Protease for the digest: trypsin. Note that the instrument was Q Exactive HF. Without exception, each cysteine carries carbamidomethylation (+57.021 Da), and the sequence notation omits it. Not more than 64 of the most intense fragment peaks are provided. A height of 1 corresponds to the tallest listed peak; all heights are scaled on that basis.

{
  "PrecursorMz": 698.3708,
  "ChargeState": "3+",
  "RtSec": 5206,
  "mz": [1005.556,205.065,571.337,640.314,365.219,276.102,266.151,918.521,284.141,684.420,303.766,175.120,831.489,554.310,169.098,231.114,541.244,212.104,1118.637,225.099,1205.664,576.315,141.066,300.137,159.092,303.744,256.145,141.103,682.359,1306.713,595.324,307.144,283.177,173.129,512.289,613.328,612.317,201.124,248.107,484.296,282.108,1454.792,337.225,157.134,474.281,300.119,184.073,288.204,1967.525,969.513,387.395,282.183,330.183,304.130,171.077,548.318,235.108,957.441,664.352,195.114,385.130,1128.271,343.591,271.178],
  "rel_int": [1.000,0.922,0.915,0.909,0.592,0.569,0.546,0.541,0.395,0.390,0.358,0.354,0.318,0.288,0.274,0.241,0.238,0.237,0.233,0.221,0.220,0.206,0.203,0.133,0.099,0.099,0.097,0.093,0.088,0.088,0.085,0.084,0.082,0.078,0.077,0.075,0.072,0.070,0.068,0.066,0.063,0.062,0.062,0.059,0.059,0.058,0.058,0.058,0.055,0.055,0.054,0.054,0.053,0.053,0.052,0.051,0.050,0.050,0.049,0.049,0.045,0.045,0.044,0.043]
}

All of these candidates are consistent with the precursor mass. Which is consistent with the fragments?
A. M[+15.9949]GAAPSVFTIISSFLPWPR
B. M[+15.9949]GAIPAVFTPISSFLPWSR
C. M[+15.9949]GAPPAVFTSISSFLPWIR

Choose C, M[+15.9949]GAPPAVFTSISSFLPWIR. Matching b and y ions: 3 for A, 4 for B and 15 for C.

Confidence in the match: high, 99%
Fragment annotation:
- b2-CH4SO, 141.066
- internal AP-CO, 141.103
- imm W, 159.092
- internal AP, 169.098
- internal SI-CO, 173.129
- y1, 175.120
- internal PP, 195.114
- internal SI, 201.124
- b2, 205.065
- b3-CH4SO, 212.104
- internal SF, 235.108
- a3, 248.107
- internal PW-CO, 256.145
- internal APP, 266.151
- y2-NH3, 271.178
- b3, 276.102
- internal PW, 284.141
- y2, 288.204
- internal PPAV, 365.219
- y3, 474.281
- internal PPAVF, 512.289
- b6, 541.244
- y4-NH3, 554.310
- y4, 571.337
- b7-CH4SO, 576.315
- a7, 612.317
- b7, 640.314
- y5, 684.420
- y6, 831.489
- y7, 918.521
- y8, 1005.556
- y9, 1118.637
- y10, 1205.664
- y11, 1306.713